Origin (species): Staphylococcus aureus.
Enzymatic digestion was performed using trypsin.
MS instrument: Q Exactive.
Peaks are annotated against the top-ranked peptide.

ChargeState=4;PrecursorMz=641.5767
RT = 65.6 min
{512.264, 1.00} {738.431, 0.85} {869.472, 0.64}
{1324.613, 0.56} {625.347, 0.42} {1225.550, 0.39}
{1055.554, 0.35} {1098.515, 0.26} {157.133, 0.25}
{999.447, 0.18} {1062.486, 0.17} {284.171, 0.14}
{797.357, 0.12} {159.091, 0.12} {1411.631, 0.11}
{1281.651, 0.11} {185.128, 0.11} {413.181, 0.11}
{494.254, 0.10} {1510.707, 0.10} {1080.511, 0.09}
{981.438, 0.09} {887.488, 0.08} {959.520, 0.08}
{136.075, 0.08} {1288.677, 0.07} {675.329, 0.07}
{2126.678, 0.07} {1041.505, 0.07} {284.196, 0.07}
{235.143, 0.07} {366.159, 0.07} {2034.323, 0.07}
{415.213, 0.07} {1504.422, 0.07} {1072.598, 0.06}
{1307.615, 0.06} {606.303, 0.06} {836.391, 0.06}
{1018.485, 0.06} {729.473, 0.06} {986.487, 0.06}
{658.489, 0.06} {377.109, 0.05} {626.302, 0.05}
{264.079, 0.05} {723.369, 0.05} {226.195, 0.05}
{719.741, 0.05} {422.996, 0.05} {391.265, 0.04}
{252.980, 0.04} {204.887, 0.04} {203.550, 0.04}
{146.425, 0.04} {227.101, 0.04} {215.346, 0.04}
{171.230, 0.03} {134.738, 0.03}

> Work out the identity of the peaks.
y2 284.171
y3 415.213
y4 512.264
y5 625.347
y6 738.431
y7 869.472
y8 1055.554
y10 1281.651
b2 185.128
b3 284.196
y4-H2O 494.254
a2 157.133
PE internal 227.101
PMH internal 366.159
PEW internal 413.181
Y immonium 136.075
W immonium 159.091

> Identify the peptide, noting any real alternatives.
AIVYENGPHVTTPEWMLLPMHK, secure

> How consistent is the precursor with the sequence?
The error is +0.5 ppm, given a calculated m/z of 641.5764.

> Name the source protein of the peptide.
Aerobic glycerol-3-phosphate dehydrogenase (glpD, Q99UH2), residues 88 to 109.

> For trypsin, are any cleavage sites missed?
It has none.